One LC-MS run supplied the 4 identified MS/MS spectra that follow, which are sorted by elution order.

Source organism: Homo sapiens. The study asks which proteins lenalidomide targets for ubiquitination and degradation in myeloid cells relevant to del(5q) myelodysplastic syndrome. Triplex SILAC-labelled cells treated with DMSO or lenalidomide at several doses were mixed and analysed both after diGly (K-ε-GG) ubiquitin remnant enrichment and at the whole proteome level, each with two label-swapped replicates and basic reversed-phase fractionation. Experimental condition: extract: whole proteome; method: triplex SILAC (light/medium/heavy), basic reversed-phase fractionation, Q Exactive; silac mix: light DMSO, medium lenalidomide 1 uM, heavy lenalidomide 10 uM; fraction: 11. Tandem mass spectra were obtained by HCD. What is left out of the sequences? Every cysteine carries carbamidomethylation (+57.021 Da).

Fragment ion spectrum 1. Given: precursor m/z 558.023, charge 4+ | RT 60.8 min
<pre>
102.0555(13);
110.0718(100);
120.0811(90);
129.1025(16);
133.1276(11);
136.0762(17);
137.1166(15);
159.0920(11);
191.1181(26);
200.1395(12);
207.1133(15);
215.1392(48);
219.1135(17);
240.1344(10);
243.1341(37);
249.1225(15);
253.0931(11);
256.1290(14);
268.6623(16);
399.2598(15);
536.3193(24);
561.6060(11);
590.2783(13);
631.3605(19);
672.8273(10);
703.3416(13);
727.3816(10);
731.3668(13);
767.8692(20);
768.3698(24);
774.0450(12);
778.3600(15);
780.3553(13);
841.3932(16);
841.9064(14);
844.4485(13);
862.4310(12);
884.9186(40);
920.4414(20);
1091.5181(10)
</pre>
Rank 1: IEFASFEDAKEALNSCNKR
Match confidence: 0.90
Runners-up: n/a
Cleavages seen: 8 of 18; Observed mass: 2228.063 Da; Order taken from the database: I1-E2, D8-K10, E11-L13, N14-R19
Marked peaks:
<pre>
102.0555(13) "imm E";
110.0718(100) "?";
120.0811(90) "imm F";
129.1025(16) "?";
133.1276(11) "?";
136.0762(17) "?";
137.1166(15) "?";
159.0920(11) "?";
191.1181(26) "?";
200.1395(12) "?";
207.1133(15) "?";
215.1392(48) "a2";
219.1135(17) "?";
240.1344(10) "?";
243.1341(37) "b2";
249.1225(15) "?";
253.0931(11) "?";
256.1290(14) "?";
268.6623(16) "?";
399.2598(15) "?";
536.3193(24) "?";
561.6060(11) "?";
590.2783(13) "y15^3+";
631.3605(19) "?";
672.8273(10) "?";
703.3416(13) "y12^2+";
727.3816(10) "?";
731.3668(13) "?";
767.8692(20) "y13^2+";
768.3698(24) "y13^2+ isotope";
774.0450(12) "?";
778.3600(15) "y6";
780.3553(13) "?";
841.3932(16) "y14^2+";
841.9064(14) "?";
844.4485(13) "?";
862.4310(12) "?";
884.9186(40) "y15^2+";
920.4414(20) "y16^2+";
1091.5181(10) "y9"
</pre>

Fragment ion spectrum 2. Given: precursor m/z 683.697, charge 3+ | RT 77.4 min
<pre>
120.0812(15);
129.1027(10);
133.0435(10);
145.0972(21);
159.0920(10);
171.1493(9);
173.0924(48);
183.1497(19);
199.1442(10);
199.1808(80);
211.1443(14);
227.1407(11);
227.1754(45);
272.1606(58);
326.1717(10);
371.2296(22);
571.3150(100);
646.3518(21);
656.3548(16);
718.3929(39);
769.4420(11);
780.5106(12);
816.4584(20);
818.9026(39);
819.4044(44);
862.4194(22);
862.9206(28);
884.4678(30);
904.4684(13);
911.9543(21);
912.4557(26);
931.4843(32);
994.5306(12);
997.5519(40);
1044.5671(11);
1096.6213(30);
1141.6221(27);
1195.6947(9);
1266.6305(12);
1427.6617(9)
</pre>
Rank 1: IIVSPLCGGFTWPSCVKK
Match confidence: 0.90
Runners-up: n/a
Cleavages seen: 6 of 17; Observed mass: 2048.069 Da; Order taken from the database: P5-C7, G8-T11, P13-K18
Marked peaks:
<pre>
120.0812(15) "imm F";
129.1027(10) "y1-H2O";
133.0435(10) "imm C(cam)";
145.0972(21) "?";
159.0920(10) "imm W";
171.1493(9) "?";
173.0924(48) "?";
183.1497(19) "?";
199.1442(10) "?";
199.1808(80) "a2";
211.1443(14) "?";
227.1407(11) "?";
227.1754(45) "b2";
272.1606(58) "?";
326.1717(10) "?";
371.2296(22) "?";
571.3150(100) "?";
646.3518(21) "?";
656.3548(16) "?";
718.3929(39) "y6";
769.4420(11) "?";
780.5106(12) "?";
816.4584(20) "?";
818.9026(39) "y14^2+";
819.4044(44) "y14^2+ isotope";
862.4194(22) "y15^2+";
862.9206(28) "y15^2+ isotope";
884.4678(30) "?";
904.4684(13) "y7";
911.9543(21) "y16^2+";
912.4557(26) "y16^2+ isotope";
931.4843(32) "?";
994.5306(12) "?";
997.5519(40) "?";
1044.5671(11) "?";
1096.6213(30) "?";
1141.6221(27) "?";
1195.6947(9) "?";
1266.6305(12) "y11";
1427.6617(9) "?"
</pre>

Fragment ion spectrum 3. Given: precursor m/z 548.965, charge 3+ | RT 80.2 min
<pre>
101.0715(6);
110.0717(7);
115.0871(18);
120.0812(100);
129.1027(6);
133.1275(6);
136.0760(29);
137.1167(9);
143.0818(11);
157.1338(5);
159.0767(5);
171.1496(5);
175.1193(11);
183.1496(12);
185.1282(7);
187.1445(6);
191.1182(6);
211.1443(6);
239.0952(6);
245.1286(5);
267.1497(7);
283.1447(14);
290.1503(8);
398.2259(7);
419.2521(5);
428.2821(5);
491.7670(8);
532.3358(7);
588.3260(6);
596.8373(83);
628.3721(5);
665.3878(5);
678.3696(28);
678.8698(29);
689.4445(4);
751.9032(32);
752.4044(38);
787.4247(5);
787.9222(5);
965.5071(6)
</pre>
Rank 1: AAFYPIYFRPLMR
Match confidence: 0.99
Runners-up: n/a
Cleavages seen: 6 of 12; Observed mass: 1643.873 Da; Order taken from the database: P5-I6, Y7-M12
Marked peaks:
<pre>
101.0715(6) "?";
110.0717(7) "?";
115.0871(18) "a2";
120.0812(100) "imm F";
129.1027(6) "?";
133.1275(6) "?";
136.0760(29) "imm Y";
137.1167(9) "?";
143.0818(11) "b2";
157.1338(5) "?";
159.0767(5) "?";
171.1496(5) "?";
175.1193(11) "y1";
183.1496(12) "PI-CO internal";
185.1282(7) "?";
187.1445(6) "?";
191.1182(6) "?";
211.1443(6) "PI internal";
239.0952(6) "?";
245.1286(5) "?";
267.1497(7) "?";
283.1447(14) "?";
290.1503(8) "b3";
398.2259(7) "?";
419.2521(5) "?";
428.2821(5) "?";
491.7670(8) "y7^2+";
532.3358(7) "?";
588.3260(6) "y9-NH3^2+";
596.8373(83) "y9^2+";
628.3721(5) "?";
665.3878(5) "?";
678.3696(28) "y10^2+";
678.8698(29) "y10^2+ isotope";
689.4445(4) "?";
751.9032(32) "y11^2+";
752.4044(38) "y11^2+ isotope";
787.4247(5) "y12^2+";
787.9222(5) "y12^2+ isotope";
965.5071(6) "y7-NH3"
</pre>

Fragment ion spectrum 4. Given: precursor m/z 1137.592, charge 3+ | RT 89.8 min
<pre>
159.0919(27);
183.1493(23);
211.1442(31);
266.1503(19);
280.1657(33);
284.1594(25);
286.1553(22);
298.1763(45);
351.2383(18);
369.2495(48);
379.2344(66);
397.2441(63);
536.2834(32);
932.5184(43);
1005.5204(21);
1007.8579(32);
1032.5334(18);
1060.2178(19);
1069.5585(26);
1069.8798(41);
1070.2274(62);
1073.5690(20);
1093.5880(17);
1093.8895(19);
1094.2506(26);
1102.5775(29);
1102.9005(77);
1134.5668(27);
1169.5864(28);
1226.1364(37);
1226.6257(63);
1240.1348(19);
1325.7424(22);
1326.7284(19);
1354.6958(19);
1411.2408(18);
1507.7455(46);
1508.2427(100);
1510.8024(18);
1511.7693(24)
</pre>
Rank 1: LPSVPSTHLPAGPAPKVDEDEEALKQLAEWVS
Match confidence: 0.90
Runners-up: n/a
Cleavages seen: 9 of 31; Observed mass: 3409.754 Da; Order taken from the database: L1-P2, P5-L9, P10-A14, P15-E21, E22-A23, K25-E29, W30-S32
Marked peaks:
<pre>
159.0919(27) "imm W";
183.1493(23) "a2";
211.1442(31) "b2";
266.1503(19) "PAP internal";
280.1657(33) "b3-H2O";
284.1594(25) "PSV internal";
286.1553(22) "?";
298.1763(45) "b3";
351.2383(18) "?";
369.2495(48) "a4";
379.2344(66) "b4-H2O";
397.2441(63) "b4";
536.2834(32) "PSTHL internal";
932.5184(43) "b9";
1005.5204(21) "?";
1007.8579(32) "?";
1032.5334(18) "?";
1060.2178(19) "?";
1069.5585(26) "b21^2+";
1069.8798(41) "?";
1070.2274(62) "?";
1073.5690(20) "?";
1093.5880(17) "?";
1093.8895(19) "?";
1094.2506(26) "?";
1102.5775(29) "?";
1102.9005(77) "?";
1134.5668(27) "?";
1169.5864(28) "b23^2+";
1226.1364(37) "b24^2+";
1226.6257(63) "?";
1240.1348(19) "y23^2+";
1325.7424(22) "b14";
1326.7284(19) "?";
1354.6958(19) "?";
1411.2408(18) "?";
1507.7455(46) "y28^2+";
1508.2427(100) "y28^2+ isotope";
1510.8024(18) "b29^2+";
1511.7693(24) "?"
</pre>